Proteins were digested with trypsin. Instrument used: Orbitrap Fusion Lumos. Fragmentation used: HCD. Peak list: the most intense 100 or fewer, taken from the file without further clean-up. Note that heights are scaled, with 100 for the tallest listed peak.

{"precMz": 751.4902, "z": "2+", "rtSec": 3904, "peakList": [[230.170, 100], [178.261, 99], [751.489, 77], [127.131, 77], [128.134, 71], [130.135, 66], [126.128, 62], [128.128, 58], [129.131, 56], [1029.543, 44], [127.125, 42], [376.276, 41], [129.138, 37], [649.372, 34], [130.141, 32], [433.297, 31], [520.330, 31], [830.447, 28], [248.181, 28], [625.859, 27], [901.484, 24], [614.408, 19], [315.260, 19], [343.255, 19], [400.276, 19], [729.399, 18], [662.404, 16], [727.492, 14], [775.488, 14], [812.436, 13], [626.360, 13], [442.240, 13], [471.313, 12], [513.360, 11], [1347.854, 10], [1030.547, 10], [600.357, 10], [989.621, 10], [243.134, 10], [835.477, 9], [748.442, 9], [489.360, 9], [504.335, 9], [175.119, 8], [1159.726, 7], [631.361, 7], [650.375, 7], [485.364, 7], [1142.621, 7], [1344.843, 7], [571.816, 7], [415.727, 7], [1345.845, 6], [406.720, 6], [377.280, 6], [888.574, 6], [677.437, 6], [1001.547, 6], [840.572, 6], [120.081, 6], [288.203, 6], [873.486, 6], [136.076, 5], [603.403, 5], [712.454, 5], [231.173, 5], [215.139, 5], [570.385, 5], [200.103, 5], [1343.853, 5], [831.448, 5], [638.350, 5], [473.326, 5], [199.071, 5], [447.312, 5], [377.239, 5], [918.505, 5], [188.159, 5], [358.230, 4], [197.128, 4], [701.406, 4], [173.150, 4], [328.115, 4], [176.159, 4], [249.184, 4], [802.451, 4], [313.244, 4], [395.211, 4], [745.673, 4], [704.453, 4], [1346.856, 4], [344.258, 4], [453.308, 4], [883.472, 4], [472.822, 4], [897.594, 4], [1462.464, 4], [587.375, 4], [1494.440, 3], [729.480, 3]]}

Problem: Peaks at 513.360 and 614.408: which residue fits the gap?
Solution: Gap 101.048: threonine (T), residue mass 101.048.

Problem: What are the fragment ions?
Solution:
  230.170 whole tag
  751.489 precursor^2+
  127.131 reporter
  128.134 reporter
  130.135 reporter
  126.128 reporter
  128.128 reporter
  129.131 reporter
  127.125 reporter
  376.276 y1
  129.138 reporter
  130.141 reporter
  614.408 b4
  315.260 a1
  343.255 b1
  400.276 b2
  662.404 y5
  727.492 b5
  775.488 y6
  513.360 b3
  989.621 y8
  504.335 y3
  1159.726 y10
  485.364 a3
  377.280 y1 isotope
  888.574 y7
  840.572 b6
  231.173 whole tag isotope
  447.312 y2
  344.258 b1 isotope
  897.594 b7
  587.375 y4-H2O

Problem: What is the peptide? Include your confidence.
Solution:
#1 [+229.1629]-IGITILGTGAK[+229.1629] - 99%

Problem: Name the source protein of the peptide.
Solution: Acetoacetyl-CoA synthetase (Aacs, A0A8C2MQ59), residues 373 to 383; number of other genes with the same peptide: 1.

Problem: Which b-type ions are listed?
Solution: b1, b2, b3, b4, b5, b6 and b7.